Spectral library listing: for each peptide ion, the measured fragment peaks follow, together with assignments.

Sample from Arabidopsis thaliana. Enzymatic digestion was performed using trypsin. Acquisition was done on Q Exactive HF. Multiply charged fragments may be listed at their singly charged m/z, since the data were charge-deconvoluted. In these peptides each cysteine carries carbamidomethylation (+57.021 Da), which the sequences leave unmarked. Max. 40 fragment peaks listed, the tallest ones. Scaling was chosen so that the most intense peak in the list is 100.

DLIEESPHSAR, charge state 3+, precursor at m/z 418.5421
201.123;100 [a2+]
567.299;49 [y5+]
894.405;48 [y8-H2O+]
912.413;34 [y8+]
783.375;32 [y7+]
654.331;29 [y6+]
1025.504;25 [y9+]
229.118;21 [b2+]
215.139;18 [IE-CO internal]
243.134;18 [IE internal]
1252.600;16
110.072;16 [Imm-H]
175.119;14 [y1+]
333.188;12 [y3+]
413.226;10
235.627;10 [y4++]
876.394;10
129.102;9
765.355;9
136.076;8
183.112;8
663.367;7
149.023;7
1137.550;7
199.108;6
526.308;6
120.080;6
173.128;6
1155.551;6
102.055;6 [Imm-E]
259.091;6 [EE internal]
207.111;6
470.246;5 [y4+]
586.365;5
141.103;5
223.154;5
636.300;5
232.140;4
227.102;4
241.081;4 [EE-H2O internal]
ID confidence: 0.99

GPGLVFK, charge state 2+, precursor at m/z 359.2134
86.097;100 [Imm-L/I]
563.355;38 [y5+]
127.087;36 [a2+]
660.407;36 [y6+]
199.181;24
521.274;24
329.182;20
129.102;19 [y1-H2O+]
201.123;16
155.082;15 [b2+]
147.113;15 [y1+]
405.180;14
404.196;13
442.265;13
294.181;12 [y2+]
486.339;11
203.121;10
311.172;10
386.242;9
136.076;9
301.185;9
294.147;9
414.267;9
422.204;9
393.252;8 [y3+]
424.255;8 [b5+]
216.098;8
84.081;7 [Imm-K-NH3]
341.184;7
130.086;7 [y1-NH3+]
227.175;7
457.277;7
120.081;7 [Imm-F]
143.118;6
297.192;6
270.181;6 [GLV internal]
175.118;6
110.072;6
131.081;5
259.657;5
ID confidence: 0.90

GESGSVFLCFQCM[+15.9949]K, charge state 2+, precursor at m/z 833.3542
1149.488;100 [y8+]
1085.489;72 [y8-CH4SO+]
889.335;70 [y6+]
1002.419;67 [y7+]
454.180;35 [y3+]
825.337;34 [y6-CH4SO+]
938.422;34 [y7-CH4SO+]
985.407;30
729.304;30 [y5+]
187.071;26 [b2+]
1248.558;24 [y9+]
499.215;23 [b6-H2O+]
582.235;21 [y4+]
1184.559;17 [y9-CH4SO+]
517.228;15 [b6+]
390.182;15 [y3-CH4SO+]
665.307;14 [y5-CH4SO+]
313.150;13
294.146;13 [y2+]
418.157;13 [b5+]
1804.904;12
159.077;12 [a2+]
481.202;12
232.092;12 [SGS internal]
692.357;12
400.147;11 [b5-H2O+]
1198.517;11
1198.503;11
471.222;11
489.229;10 [a6+]
304.096;10
226.119;9
274.101;9 [b3+]
214.082;9 [SGS-H2O internal]
646.278;9 [b7-H2O+]
436.170;9 [y3-H2O+]
636.296;9
313.113;8 [b4-H2O+]
1181.593;8
209.092;8
ID confidence: 0.99